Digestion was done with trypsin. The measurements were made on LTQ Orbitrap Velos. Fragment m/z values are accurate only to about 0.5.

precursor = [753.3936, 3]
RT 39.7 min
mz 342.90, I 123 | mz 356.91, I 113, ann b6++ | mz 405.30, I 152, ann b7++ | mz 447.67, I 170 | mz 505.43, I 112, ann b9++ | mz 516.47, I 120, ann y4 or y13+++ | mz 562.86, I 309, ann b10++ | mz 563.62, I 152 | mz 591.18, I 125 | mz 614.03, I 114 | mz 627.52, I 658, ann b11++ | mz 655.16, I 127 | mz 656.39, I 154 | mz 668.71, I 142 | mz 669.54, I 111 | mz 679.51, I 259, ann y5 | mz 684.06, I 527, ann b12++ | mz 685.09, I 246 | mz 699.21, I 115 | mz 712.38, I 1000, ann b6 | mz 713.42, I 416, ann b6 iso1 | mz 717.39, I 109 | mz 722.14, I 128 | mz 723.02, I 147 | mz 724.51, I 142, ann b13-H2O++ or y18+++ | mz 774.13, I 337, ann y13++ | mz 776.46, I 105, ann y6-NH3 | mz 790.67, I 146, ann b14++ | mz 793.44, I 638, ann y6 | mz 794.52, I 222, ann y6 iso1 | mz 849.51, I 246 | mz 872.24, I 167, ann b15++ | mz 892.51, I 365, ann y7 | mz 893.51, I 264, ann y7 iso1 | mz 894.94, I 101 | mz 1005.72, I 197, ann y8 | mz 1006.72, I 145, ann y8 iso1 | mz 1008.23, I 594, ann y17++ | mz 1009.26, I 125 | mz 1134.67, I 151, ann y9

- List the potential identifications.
  SRPSFHPLSDELVNYVNKR
How sure: 99%

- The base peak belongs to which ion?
  The peak at m/z 712.38 comes from b6, that is, the first 6 residues (SRPSFH), charge 1+.

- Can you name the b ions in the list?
  b6, b7, b9, b10, b11, b12, b14 and b15.